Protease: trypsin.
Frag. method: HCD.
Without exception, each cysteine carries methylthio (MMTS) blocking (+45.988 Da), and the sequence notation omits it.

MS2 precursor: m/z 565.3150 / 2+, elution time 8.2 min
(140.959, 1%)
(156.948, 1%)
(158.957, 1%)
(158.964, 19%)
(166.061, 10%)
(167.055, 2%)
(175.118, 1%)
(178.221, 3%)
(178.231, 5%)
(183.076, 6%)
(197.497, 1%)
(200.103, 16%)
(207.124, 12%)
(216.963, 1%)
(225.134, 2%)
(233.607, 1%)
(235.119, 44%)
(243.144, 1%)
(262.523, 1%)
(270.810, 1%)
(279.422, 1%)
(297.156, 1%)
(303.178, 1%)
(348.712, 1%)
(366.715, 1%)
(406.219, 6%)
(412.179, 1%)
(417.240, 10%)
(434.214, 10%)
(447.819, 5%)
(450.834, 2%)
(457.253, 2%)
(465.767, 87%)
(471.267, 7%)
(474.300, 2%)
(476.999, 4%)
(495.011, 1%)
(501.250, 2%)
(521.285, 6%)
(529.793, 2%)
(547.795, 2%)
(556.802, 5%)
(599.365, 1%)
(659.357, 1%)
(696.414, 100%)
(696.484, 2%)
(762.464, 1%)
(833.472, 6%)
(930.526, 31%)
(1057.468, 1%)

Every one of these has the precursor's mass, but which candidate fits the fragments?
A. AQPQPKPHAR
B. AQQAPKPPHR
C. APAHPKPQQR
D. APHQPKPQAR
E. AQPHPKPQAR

The peptide is AQPHPKPQAR (E). Series b and y, matched ions: 8 for A, 5 for B, 3 for C, 8 for D and 14 for E.

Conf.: confident, 99%
Assignments:
175.118 → y1
183.076 → b2-NH3
200.103 → b2
207.124 → internal PH-CO
235.119 → internal PH
297.156 → b3
348.712 → y6 2+
406.219 → a4
417.240 → y7 2+
434.214 → b4
457.253 → y8-NH3 2+
465.767 → y8 2+
471.267 → y4
521.285 → y9-NH3 2+
529.793 → y9 2+
556.802 → parent-NH3 2+
599.365 → y5
659.357 → b6
696.414 → y6
833.472 → y7
930.526 → y8